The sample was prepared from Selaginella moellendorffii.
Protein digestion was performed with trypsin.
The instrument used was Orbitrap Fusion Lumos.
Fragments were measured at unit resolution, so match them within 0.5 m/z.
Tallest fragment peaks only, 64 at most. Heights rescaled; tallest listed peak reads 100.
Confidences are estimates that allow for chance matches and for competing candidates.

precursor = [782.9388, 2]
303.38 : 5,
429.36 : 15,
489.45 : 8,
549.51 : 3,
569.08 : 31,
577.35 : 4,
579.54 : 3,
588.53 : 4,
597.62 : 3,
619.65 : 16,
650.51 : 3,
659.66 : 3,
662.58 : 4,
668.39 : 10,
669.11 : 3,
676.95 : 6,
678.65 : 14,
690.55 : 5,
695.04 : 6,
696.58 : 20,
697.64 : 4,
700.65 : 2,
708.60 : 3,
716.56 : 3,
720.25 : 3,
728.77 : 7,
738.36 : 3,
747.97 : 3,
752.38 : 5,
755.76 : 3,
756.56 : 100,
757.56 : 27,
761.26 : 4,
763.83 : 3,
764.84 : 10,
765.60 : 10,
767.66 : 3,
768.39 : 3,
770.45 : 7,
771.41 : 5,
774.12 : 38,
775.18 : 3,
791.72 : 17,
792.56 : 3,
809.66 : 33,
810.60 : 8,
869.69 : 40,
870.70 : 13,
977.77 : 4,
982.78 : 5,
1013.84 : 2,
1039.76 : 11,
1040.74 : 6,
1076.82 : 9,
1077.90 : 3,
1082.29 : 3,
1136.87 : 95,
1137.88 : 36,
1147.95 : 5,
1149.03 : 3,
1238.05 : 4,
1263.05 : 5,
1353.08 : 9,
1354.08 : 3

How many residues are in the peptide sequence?
Its length is 15 residues.

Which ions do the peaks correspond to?
756.56: y7
1136.87: y11
869.69: y8
774.12: precursor-H2O++
1137.88: y11 isotope
809.66: b8
569.08: y11++
757.56: y7 isotope
696.58: b7
791.72: b8-H2O
619.65: y12++
429.36: b4
678.65: b7-H2O
870.70: y8 isotope
1039.76: y10
1353.08: y13
1076.82: b11
489.45: y4
810.60: b8 isotope
1040.74: y10 isotope
303.38: y2
982.78: y9
1147.95: b12
588.53: y5
977.77: b10
697.64: b7 isotope
1354.08: y13 isotope
1077.90: b11 isotope
792.56: b8-H2O isotope
659.66: y6
1149.03: b12 isotope

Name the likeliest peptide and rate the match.
VIDTPGLLPAVADQR
ID confidence: 0.99
Runners-up: n/a